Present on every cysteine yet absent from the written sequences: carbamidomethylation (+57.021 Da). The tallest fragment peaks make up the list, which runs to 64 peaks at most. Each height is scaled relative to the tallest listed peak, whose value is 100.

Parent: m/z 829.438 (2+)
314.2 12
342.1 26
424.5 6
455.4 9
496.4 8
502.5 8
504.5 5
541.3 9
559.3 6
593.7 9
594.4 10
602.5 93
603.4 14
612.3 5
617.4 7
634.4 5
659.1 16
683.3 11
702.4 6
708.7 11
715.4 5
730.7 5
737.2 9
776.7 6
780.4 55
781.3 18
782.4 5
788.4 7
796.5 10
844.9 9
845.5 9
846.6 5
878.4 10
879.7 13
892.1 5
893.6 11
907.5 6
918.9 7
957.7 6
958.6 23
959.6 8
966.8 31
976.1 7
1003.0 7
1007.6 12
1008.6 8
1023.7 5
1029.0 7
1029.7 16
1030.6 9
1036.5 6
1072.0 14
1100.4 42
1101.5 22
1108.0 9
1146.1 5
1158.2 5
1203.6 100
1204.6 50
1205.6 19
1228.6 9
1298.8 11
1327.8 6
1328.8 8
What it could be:
1. [Formyl]-VDVIPVNLPGEHGQR	highly likely
Modified residues: formylation on the N-terminus
Elemental formula: C72H116N22O23
Theoretical neutral mass: 1656.8584 Da
Cleavages seen: 8 of 14
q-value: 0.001
Species: Homo sapiens
Measured neutral mass: 1656.861 Da
Order not fixed by the main ion series: V1-D2, P5-V6, G10-H12, G13-R15
Annotation: 683.3 -> y6; 780.4 -> y7 +P; 893.6 -> y8 +L; 1007.6 -> y9 +N; 504.5 -> y9(2+); 1203.6 -> y11 +PV; 602.5 -> y11(2+); 659.1 -> y12(2+) +I; 708.7 -> y13(2+) +V; 342.1 -> b3 +[Formyl]-VDV; 455.4 -> b4 +I; 878.4 -> b8; 1298.8 -> b12; 634.4 -> b6-NH3; 957.7 -> b9-H2O; 958.6 -> b9-NH3; 314.2 -> a3; 1327.8 -> a13; 781.3 -> y7 13C; 959.6 -> b9-NH3 13C; 1008.6 -> y9 13C; 1204.6 -> y11 13C

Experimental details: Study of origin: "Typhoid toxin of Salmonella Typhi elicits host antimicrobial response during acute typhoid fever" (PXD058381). Sampled organism(s): Homo sapiens. Plasma proteomics of human participants challenged with wild-type toxigenic or toxin-negative Salmonella Typhi, compared with uninfected baseline samples. The study asks which host proteins are released in response to typhoid toxin during bacteraemia. Sample details: material: blood plasma, immunodepleted of 14 abundant proteins. Proteolysis was carried out with trypsin. Acquisition: CID on LTQ Orbitrap Elite. Fragments were measured at unit resolution, so match them within 0.5 m/z.